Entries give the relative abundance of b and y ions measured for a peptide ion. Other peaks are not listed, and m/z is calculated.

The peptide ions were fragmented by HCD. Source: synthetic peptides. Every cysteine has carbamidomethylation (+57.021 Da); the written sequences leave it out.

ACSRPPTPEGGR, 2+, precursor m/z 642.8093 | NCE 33
175.119 15 y1
232.075 21 b2
289.162 43 y3
405.709 23 y8(2+)
475.208 60 b4
515.257 9 y5
527.275 8 y10(2+)
770.361 19 b7
810.410 100 y8
996.457 35 b9
1110.500 10 b11

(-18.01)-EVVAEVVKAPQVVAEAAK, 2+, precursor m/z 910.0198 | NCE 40
147.113 13 y1
211.108 3 b2
218.150 16 y2
289.187 15 y3
310.176 100 b3
381.213 85 b4
418.230 9 y4
456.761 3 y9(2+)
489.267 16 y5
510.256 60 b5
566.822 1 b11(2+)
588.335 12 y6
609.324 18 b6
616.356 1 b12(2+)
687.404 6 y7
708.393 5 b7
815.462 2 y8
907.525 12 b9
912.515 24 y9
983.552 11 y10
1111.647 7 y11
1132.636 7 b11
1210.715 4 y12
1231.704 3 b12
1309.784 2 y13

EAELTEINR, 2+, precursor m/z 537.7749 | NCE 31
175.119 7 y1
201.087 15 b2
289.162 13 y2
316.672 2 y5(2+)
330.130 14 b3
373.214 2 y6(2+)
402.246 25 y3
531.289 42 y4
632.336 100 y5
673.304 2 b6
745.420 41 y6
874.463 27 y7
945.500 3 y8

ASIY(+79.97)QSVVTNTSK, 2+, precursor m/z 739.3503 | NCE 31
147.113 8 y1
159.076 10 b2
234.145 17 y2
272.160 11 b3
335.193 17 y3
449.235 25 y4
515.190 27 b4
550.283 88 y5
643.249 10 b5
649.352 93 y6
660.316 31 y11(2+)
703.832 5 y12(2+)
748.420 41 y7
829.349 3 b7
835.452 100 y8
963.511 56 y9
1206.540 81 y10
1319.624 5 y11